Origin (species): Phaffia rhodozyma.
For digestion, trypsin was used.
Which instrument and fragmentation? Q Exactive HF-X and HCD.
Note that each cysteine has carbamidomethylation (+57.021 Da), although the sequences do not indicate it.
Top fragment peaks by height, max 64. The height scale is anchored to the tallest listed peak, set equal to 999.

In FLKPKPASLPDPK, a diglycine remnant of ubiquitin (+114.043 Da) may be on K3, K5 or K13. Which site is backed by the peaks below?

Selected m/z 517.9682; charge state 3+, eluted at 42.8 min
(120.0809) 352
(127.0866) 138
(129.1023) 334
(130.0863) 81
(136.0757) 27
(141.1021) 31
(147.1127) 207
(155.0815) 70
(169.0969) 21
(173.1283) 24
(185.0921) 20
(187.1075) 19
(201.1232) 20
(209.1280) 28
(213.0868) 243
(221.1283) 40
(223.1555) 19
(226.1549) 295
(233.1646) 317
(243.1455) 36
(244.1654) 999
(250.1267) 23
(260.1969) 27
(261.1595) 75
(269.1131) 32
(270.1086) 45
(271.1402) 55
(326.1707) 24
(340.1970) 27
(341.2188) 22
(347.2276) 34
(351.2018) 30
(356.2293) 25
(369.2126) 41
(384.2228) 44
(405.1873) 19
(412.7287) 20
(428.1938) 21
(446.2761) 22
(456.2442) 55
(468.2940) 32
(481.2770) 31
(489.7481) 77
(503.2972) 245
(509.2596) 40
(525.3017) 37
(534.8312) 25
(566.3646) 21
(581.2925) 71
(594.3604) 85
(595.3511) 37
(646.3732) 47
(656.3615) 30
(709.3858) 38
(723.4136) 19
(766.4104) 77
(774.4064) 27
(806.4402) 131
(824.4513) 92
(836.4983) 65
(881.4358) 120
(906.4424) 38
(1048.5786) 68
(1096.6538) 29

Putting the modification on K3 matches b3 at 503.2972 and y10++ at 525.3017; putting it on K5 does not. Ion evidence (y1 at 147.1127, y2 at 244.1654 and b3 at 503.2972) fits K3, not K13. The peptide is FLK[GG]PKPASLPDPK; the site is K3.

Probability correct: 98%
Identified fragments: 120.0809 is immonium F, 129.1023 is y1-H2O, 130.0863 is y1-NH3, 141.1021 is internal-PA-CO, 147.1127 is y1, 169.0969 is internal-PA, 173.1283 is internal-SL-CO, 185.0921 is internal-PD-CO, 201.1232 is internal-SL, 213.0868 is internal-PD, 226.1549 is y2-H2O, 233.1646 is a2, 244.1654 is y2, 261.1595 is b2, 326.1707 is internal-LPD, 340.1970 is internal-K[GG]P, 356.2293 is internal-LK[GG], 369.2126 is internal-PASL, 384.2228 is internal-KPAS, 412.7287 is y8++, 456.2442 is y4, 468.2940 is internal-K[GG]PK, 481.2770 is internal-PKPAS, 503.2972 is b3, 525.3017 is y10++, 581.2925 is internal-PASLPD, 594.3604 is internal-PKPASL, 646.3732 is y11++, 656.3615 is y6, 709.3858 is y7-H2O, 806.4402 is y8-H2O, 824.4513 is y8, 1096.6538 is b9
Likely also present: GPDGNTFSLK (2+, m/z 518.26): 155.0815 is b2, 260.1969 is y2, 270.1086 is b3, 347.2276 is y3, 766.4104 is y7, 881.4358 is y8